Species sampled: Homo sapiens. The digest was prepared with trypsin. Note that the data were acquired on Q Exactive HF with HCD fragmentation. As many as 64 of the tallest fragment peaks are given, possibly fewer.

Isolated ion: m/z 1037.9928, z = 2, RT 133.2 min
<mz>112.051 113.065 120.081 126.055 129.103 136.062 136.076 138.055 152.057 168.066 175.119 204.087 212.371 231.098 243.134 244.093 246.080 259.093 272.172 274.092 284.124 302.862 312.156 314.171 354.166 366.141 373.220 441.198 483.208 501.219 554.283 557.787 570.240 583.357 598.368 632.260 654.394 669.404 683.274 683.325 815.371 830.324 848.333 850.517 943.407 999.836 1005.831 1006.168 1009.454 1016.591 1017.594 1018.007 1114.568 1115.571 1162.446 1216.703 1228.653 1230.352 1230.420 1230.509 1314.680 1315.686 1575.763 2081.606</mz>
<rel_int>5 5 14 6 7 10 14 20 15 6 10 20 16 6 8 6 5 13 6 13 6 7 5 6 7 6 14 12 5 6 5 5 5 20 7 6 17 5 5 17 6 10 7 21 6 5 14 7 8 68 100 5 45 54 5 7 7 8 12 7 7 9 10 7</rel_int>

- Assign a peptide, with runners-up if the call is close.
  EELEMESIPS(ph)PVAPLPTR
Confidence: firm

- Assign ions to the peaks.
  y10-H3PO4 1016.591
y10 isotope 1115.571
y10 1114.568
y8 850.517
y5 583.357
y6 654.394
y3 373.220
b2 259.093
b7-H2O 830.324
y1 175.119
y12 isotope 1315.686
b3-H2O 354.166
b7 848.333
y12 1314.680
y12-H3PO4 1216.703
b8-H2O 943.407
b4 501.219
b5 632.260
a2 231.098
b4-H2O 483.208
y10 2+ 557.787

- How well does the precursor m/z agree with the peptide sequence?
  The theoretical m/z is 1037.9920, which gives an error of +0.8 ppm.

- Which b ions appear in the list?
  b2, b4, b5 and b7.